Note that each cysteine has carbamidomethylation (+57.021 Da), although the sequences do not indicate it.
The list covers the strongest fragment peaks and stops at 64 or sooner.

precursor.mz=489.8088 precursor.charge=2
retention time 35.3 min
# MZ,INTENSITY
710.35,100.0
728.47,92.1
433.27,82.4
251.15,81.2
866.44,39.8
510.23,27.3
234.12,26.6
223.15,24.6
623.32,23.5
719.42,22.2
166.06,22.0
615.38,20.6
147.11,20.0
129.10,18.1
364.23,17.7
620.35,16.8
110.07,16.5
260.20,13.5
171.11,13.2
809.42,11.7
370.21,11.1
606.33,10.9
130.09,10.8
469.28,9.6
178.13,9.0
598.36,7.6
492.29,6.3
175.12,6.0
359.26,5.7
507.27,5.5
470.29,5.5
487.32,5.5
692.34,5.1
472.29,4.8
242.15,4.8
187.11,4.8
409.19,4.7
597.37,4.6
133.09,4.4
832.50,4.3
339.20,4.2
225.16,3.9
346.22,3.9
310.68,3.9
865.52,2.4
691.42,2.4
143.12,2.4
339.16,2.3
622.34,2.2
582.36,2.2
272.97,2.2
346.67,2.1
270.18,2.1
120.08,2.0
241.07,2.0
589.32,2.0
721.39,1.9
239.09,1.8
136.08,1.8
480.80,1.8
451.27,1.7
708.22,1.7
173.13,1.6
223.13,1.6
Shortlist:
1. LHLQQVLK [0.99]
Calculated monoisotopic mass: 977.6022 Da | Matched intensity: 58% | Backbone bonds with an ion: 7 of 7 | Protein match: Phosphoethanolamine/phosphocholine phosphatase (PHOSPHO1, Q8TCT1) | Protein's organism: Homo sapiens | Residues whose order the peaks leave open: none
Assigned peaks:
- 728.47: y6
- 433.27: y7²⁺
- 251.15: b2
- 223.15: a2
- 719.42: b6
- 615.38: y5
- 147.11: y1
- 129.10: y1-H2O
- 364.23: b3
- 620.35: b5
- 110.07: imm. H
- 260.20: y2
- 370.21: int. LQQ
- 130.09: y1-NH3
- 469.28: int. LQQV
- 598.36: y5-NH3
- 492.29: b4
- 359.26: y3
- 507.27: int. HLQQ
- 487.32: y4
- 242.15: int. LQ
- 832.50: b7
- 346.22: b3-H2O
- 310.68: b5²⁺
- 865.52: y7
- 691.42: a6
- 480.80: parent-H2O²⁺

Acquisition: The material is from Homo sapiens. Enzyme used for proteolysis: trypsin. Fragmentation method: HCD.